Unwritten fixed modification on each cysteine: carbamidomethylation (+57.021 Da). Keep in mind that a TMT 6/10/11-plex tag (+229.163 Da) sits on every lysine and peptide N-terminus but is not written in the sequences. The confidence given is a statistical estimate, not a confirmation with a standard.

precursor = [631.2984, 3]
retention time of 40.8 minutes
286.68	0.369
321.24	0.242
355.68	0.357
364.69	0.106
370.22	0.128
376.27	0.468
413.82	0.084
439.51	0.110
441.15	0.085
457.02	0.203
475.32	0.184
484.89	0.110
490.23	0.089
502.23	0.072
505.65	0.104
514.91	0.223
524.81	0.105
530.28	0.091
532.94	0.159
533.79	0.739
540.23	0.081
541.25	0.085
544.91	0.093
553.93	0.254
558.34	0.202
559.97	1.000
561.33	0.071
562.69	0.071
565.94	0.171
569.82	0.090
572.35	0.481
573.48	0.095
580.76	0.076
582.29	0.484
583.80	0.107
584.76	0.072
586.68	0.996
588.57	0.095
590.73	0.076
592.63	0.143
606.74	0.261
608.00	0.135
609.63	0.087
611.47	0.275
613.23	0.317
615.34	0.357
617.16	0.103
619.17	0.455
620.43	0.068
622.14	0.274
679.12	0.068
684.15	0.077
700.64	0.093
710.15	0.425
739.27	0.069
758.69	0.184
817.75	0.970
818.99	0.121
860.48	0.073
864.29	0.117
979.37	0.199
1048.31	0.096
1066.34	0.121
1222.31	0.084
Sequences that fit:
  QLS[+79.9663]PEDSSS[+79.9663]PVK - secure
Chemical formula: C69[13C]8H130N16[15N]2O32P2 | Backbone bonds with an ion: 7 of 11 | Source protein: Structure-specific endonuclease subunit EME1 (EME1, Q96AY2) | Species: Homo sapiens | Measured neutral mass: 1890.873 Da | Order not fixed by the main ion series: Q1-E5
Ions assigned: [(286.68, "y3²⁺"), (370.22, "y4²⁺"), (376.27, "y1"), (413.82, "y5²⁺"), (441.15, "b6-H3PO4²⁺"), (475.32, "y2"), (484.89, "b7-H3PO4²⁺"), (490.23, "b6²⁺"), (514.91, "y7²⁺"), (524.81, "b7-H2O²⁺"), (530.28, "y8-H3PO4²⁺"), (533.79, "b7²⁺"), (540.23, "b3-H3PO4"), (572.35, "y3"), (573.48, "y3 13C"), (620.43, "b3-H2O"), (710.15, "b11-H3PO4²⁺"), (739.27, "y4"), (864.29, "b5"), (979.37, "b6"), (1066.34, "b7")]

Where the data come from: The specimen is from Homo sapiens. Sample conditions: strain: HEK293T; material: cells; extract: phosphopeptide enrichment (Fe-NTA); fraction: 2. Cleaved with trypsin. Spectra were recorded on Orbitrap Fusion Lumos using CID fragmentation. Low-resolution MS/MS; allow 0.5 m/z on fragment masses.